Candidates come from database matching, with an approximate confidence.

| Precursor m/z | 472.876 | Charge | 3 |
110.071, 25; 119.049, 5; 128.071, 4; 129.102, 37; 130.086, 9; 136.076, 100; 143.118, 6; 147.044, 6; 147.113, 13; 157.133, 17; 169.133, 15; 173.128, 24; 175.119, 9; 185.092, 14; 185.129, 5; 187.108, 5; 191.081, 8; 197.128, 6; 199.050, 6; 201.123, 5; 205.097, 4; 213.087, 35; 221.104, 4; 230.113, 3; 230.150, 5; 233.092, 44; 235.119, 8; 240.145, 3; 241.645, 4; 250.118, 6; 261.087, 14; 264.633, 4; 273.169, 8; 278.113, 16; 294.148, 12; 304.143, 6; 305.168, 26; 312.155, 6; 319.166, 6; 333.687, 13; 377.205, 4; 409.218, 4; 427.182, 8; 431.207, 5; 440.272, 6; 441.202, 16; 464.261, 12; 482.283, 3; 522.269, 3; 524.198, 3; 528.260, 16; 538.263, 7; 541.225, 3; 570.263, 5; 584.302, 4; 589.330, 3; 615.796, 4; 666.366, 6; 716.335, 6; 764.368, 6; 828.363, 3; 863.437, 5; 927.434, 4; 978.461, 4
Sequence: YNPDVDNAPHM[Oxidation]K
Confidence: 90%
Elemental formula: C60H89N17O21S
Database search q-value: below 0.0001
From protein: Succinate dehydrogenase iron-sulfur subunit (sdhB, B6EHV3)
Residues: 10-21
Neutral mass: 1415.606 Da
Order not shown by the fragments: Y1-N2, P3-D4, D6-A8
Explained peaks: immonium H = 110.071; y1-H2O = 129.102; y1-NH3 = 130.086; immonium Y = 136.076; y1 = 147.113; y2-CH4SO = 230.150; a2 = 250.118; b2-NH3 = 261.087; y4²⁺ = 264.633; b2 = 278.113; y2 = 294.148; int(PDV) = 312.155; int(PDVD) = 427.182; y3 = 431.207; y4-CH4SO = 464.261; y4 = 528.260; y10-CH4SO²⁺ = 538.263; int(PDVDN) = 541.225; y10²⁺ = 570.263; y7-CH4SO = 764.368; y7 = 828.363; y8-CH4SO = 863.437; y8 = 927.434; y9-CH4SO = 978.461

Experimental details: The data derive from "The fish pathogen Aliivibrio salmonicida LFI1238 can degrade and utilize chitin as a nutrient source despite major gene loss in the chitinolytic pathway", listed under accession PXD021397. Taxon: Aliivibrio salmonicida LFI1238. Sample details: strain: LFI1238; medium: minimal medium with 1% beta-chitin as sole carbon source; time: mid-exponential phase. The peptides come from proteins digested with trypsin. Peptides were fragmented with HCD and the spectra were recorded on Q Exactive.